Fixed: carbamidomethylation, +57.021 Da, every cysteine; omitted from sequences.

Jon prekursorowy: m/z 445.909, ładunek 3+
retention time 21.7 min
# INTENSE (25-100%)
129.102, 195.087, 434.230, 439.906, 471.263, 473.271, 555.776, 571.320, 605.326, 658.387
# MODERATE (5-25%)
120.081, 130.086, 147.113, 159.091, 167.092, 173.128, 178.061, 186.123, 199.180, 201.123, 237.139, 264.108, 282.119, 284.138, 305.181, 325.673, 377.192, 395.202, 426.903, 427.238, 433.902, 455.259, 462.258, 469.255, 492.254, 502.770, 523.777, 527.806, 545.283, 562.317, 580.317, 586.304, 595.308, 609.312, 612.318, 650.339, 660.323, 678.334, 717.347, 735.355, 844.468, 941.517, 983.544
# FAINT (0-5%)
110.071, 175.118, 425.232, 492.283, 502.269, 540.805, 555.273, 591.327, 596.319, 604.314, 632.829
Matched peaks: 110.071 [Imm-H], 129.102 [y1-H2O], 130.086 [y1-NH3], 147.113 [y1], 159.091 [Imm-W], 167.092 [a2], 173.128 [SL-CO internal], 186.123 [GK internal], 195.087 [b2], 201.123 [SL internal], 237.139 [y5(2+)], 264.108 [b3-H2O], 282.119 [b3], 284.138 [PW internal], 305.181 [y3], 377.192 [b4-H2O], 395.202 [b4], 426.903 [y12(3+)], 427.238 [y12(3+) M+1], 439.906 [prec-H2O(3+)], 455.259 [y5-H2O], 462.258 [y9-H2O(2+)], 469.255 [PWGK internal], 471.263 [y9(2+)], 473.271 [y5], 492.254 [b5], 527.806 [y10(2+)], 562.317 [y11-H2O(2+)], 571.320 [y11(2+)], 586.304 [b12-H2O(2+)], 595.308 [b12(2+)], 650.339 [a6], 658.387 [y7], 660.323 [b6-H2O], 678.334 [b6], 717.347 [b7-H2O], 735.355 [b7], 844.468 [y8], 941.517 [y9]
Best candidate: GHSLPWGKPAGTK
Confidence: 99%
Formula: C61H94N18O16
Calculated mass: 1334.7095 Da
Observed mass: 1334.705 Da

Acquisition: The sample: run type: standard. The data were collected using HCD fragmentation. Sample: chemically synthesised peptides.